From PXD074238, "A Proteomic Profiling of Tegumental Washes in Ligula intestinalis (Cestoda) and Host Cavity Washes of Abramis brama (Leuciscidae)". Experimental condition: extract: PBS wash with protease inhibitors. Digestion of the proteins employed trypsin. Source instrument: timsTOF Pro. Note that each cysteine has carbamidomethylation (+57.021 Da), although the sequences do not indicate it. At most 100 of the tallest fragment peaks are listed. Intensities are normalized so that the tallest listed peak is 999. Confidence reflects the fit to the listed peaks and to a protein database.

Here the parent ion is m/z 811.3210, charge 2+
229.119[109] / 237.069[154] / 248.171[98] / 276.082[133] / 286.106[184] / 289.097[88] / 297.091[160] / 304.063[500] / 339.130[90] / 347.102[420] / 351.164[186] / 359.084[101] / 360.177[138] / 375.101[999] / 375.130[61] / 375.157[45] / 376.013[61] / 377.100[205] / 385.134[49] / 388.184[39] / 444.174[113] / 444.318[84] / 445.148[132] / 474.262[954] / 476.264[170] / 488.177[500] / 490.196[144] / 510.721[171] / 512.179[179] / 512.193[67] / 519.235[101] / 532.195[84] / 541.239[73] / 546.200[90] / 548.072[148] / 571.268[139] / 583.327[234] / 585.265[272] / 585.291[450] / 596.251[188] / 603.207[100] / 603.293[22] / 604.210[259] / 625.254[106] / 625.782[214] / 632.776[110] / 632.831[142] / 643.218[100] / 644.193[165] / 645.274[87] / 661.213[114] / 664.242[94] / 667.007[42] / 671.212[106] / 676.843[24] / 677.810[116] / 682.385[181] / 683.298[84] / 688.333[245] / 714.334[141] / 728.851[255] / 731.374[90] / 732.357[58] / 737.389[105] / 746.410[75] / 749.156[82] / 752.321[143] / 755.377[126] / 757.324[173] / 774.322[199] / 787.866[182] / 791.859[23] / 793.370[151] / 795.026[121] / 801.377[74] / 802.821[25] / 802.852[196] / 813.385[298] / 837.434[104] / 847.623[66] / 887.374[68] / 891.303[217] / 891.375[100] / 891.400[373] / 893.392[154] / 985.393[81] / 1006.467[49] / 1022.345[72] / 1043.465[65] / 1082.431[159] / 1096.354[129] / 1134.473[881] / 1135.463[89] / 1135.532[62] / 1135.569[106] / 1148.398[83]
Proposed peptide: [Formyl]-CDAIDQCQEPETK 90%
Modifications: formylation on the N-terminus
Elemental formula: C63H100N18O28S2
Calculated mass: 1620.6396 Da
Precursor mass error: -7.5 ppm
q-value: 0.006
Neutral mass: 1620.627 Da
Residues the ladder does not order: C1-D2, P10-K13
Peaks accounted for:
474.262  y4+
603.293  y5+
891.400  y7+
1134.473  y9+
304.063  b2+
375.101  b3+
488.177  b4+
603.207  b5+
891.303  b7+
1148.398  b9+
360.177  y3-NH3+
585.291  y5-H2O+
714.334  y6-NH3+
347.102  a3+
802.821  prec-NH3++
546.200  QCQE internal